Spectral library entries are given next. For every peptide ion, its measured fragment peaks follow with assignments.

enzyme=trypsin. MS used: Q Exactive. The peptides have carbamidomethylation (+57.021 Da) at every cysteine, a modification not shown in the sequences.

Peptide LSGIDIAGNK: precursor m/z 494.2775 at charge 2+
72.08	54	?
80.61	29	?
80.61	37	?
84.08	29	imm K-NH3
86.10	999	imm L/I
120.08	51	?
125.11	26	?
136.08	44	?
143.12	74	?
147.11	54	y1
155.12	30	?
173.13	216	a2
183.11	35	b2-H2O
188.10	33	?
198.67	55	?
201.12	157	b2
216.10	42	?
226.12	31	?
229.12	44	int ID
240.13	89	b3-H2O
257.20	119	?
258.14	61	b3
261.16	74	y2
283.14	25	?
286.14	72	int GID
310.18	33	?
318.18	147	y3
343.23	29	?
357.18	34	int DIAG
373.17	64	int SGID
389.21	221	y4
458.31	84	?
502.30	132	y5
573.33	49	?
617.33	269	y6
673.32	38	?
674.38	165	?
773.45	76	?
787.43	277	y8
874.46	297	y9
Match confidence: firm, 99%

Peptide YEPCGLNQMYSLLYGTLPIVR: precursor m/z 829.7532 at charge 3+
173.13	62	int SL-CO
175.12	62	y1
183.15	37	int LP-CO
201.12	59	int SL
211.14	45	int LP
213.16	50	int IV
228.13	39	int LN
265.12	70	a2
293.11	70	b2
330.17	38	?
386.75	37	?
386.78	63	?
401.20	47	?
467.30	72	y4-NH3
484.32	323	y4
542.24	62	int PCGLN
597.41	134	y5
656.41	185	?
670.30	150	int PCGLNQ
698.46	177	y6
720.31	96	b6
737.47	53	y7-H2O
755.48	886	y7
784.31	43	?
900.53	136	y8-H2O
918.54	999	y8
945.38	35	b8-NH3
962.40	79	b8
1004.51	76	?
1031.63	251	y9
1033.41	71	?
1033.51	89	?
1093.44	128	b9
1146.60	114	?
1158.59	47	?
1231.74	81	y11
1325.53	41	b11-H2O
1330.71	38	?
1343.54	36	b11
1546.98	94	?
Match confidence: firm, 99%

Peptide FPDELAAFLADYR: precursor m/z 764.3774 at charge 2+
120.08	243	imm F
129.10	31	?
136.08	87	imm Y
175.12	101	y1
185.09	52	int PD-CO
213.09	229	int PD
217.13	107	a2
245.08	49	int DE
245.13	44	b2
247.10	32	?
290.15	39	int AAF
321.16	38	y2-NH3
338.18	890	y2
342.13	389	int PDE
358.16	49	int DEL
360.15	118	b3
390.56	30	?
427.22	40	?
453.21	49	y3
455.21	136	int PDEL
461.20	53	a4
471.19	30	b4-H2O
489.20	170	b4
498.26	40	?
524.25	60	y4
526.25	69	int PDELA
574.29	129	a5
597.29	33	int PDELAA
602.28	47	b5
637.33	139	y5
744.36	48	b7
784.40	371	y6
855.44	682	y7
926.47	999	y8
1034.55	33	?
1039.56	512	y9
1168.60	328	y10
1283.63	511	y11
1380.68	58	y12
1562.37	33	?
Match confidence: firm, 99%

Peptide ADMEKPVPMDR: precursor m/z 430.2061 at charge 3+
98.98	207	?
102.06	150	imm E
104.05	205	imm M
110.07	393	?
129.07	221	?
129.10	898	?
130.09	144	?
136.08	401	?
141.07	227	?
147.11	255	?
159.08	136	a2
169.13	190	?
173.13	180	?
175.12	570	y1
187.07	119	b2
197.13	212	?
199.18	139	?
204.13	204	?
239.15	156	?
240.13	214	?
244.08	111	?
262.15	115	?
272.07	207	?
285.13	94	?
288.20	231	?
315.17	109	?
360.03	198	?
417.25	121	?
421.19	197	y3
488.28	445	?
501.21	144	y4-NH3
518.24	860	y4
559.32	145	?
563.26	98	?
587.35	236	?
633.34	154	?
676.35	170	?
714.36	999	y6
730.35	108	?
763.38	362	?
Match confidence: firm, 99%